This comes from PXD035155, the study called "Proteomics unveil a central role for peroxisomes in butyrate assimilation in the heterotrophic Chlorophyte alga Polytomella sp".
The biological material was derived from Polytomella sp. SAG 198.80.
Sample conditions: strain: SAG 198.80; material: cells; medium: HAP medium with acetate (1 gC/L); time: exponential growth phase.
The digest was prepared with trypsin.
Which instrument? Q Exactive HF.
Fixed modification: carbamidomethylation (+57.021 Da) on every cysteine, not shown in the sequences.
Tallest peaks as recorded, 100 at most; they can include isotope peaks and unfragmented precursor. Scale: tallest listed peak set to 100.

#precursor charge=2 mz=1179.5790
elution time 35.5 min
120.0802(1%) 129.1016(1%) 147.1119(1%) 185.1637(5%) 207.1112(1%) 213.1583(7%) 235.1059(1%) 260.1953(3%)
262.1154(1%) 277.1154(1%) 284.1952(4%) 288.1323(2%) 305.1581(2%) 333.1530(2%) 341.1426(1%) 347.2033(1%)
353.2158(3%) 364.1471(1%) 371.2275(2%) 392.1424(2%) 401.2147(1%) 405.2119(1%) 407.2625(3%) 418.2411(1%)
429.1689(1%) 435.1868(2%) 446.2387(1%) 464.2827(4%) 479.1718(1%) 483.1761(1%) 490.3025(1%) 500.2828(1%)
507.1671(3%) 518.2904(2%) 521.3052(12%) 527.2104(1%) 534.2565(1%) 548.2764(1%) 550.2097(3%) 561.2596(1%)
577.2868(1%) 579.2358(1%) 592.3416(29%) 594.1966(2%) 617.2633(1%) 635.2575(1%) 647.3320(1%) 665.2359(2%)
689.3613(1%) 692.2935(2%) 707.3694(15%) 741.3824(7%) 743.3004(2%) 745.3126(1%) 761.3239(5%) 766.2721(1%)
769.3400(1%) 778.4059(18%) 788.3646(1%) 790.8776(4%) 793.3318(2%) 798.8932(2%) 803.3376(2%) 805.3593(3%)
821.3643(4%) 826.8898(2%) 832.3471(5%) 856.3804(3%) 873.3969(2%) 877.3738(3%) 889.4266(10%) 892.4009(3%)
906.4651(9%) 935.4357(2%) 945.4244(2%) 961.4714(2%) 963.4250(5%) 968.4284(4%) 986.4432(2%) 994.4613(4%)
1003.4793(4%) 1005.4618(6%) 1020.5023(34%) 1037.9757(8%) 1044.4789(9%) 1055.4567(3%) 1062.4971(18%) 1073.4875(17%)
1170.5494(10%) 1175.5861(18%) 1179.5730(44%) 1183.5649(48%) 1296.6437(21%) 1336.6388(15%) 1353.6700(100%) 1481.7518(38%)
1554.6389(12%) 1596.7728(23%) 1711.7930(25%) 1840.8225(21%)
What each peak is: 147.1119: y1+ +K, 260.1953: y2+ +I, 407.2625: y3+ +F, 464.2827: y4+ +G, 521.3052: y5+ +G, 592.3416: y6+ +A, 707.3694: y7+ +D, 778.4059: y8+ +A, 906.4651: y9+ +Q, 1020.5023: y10+ +N, 1183.5649: y11+ +Y, 1296.6437: y12+ +L, 1353.6700: y13+ +G, 1481.7518: y14+ +K, 741.3824: y14++, 1596.7728: y15+ +D, 798.8932: y15++, 1711.7930: y16+ +D, 1840.8225: y17+ +E, 994.4613: y18++ +F, 1037.9757: y19++ +S, 1073.4875: y20++ +A, 213.1583: b2+ +VI, 284.1952: b3+ +A, 371.2275: b4+ +S, 518.2904: b5+ +F, 647.3320: b6+ +E, 877.3738: b8+ +DD, 1005.4618: b9+ +K, 1062.4971: b10+ +G, 1175.5861: b11+ +L, 790.8776: b14++ +YNQ, 129.1016: y1-H2O+, 689.3613: y7-H2O+, 889.4266: y9-NH3+, 1003.4793: y10-NH3+, 1336.6388: y13-NH3+, 353.2158: b4-H2O+, 500.2828: b5-H2O+, 1044.4789: b10-H2O+, 185.1637: a2+, 490.3025: a5+, 1170.5494: precursor-H2O++, 1179.5730: precursor++, 207.1112: internal SF-CO, 235.1059: internal SF, 262.1154: internal GGF, 277.1154: internal FE, 333.1530: internal AGGF, 364.1471: internal SFE, 392.1424: internal FED, 429.1689: internal NQAD, 435.1868: internal ASFE, 479.1718: internal SFED, 507.1671: internal FEDD, 120.0802: imm. F
Peptide call: VIASFEDDKGLYNQADAGGFIK (99%)
Elemental formula: C106H160N26O35 | Calculated mass: 2357.1539 Da | Share of listed intensity explained: 87% | Bond coverage: 20 of 21 | Residues the ladder does not order: V1-I2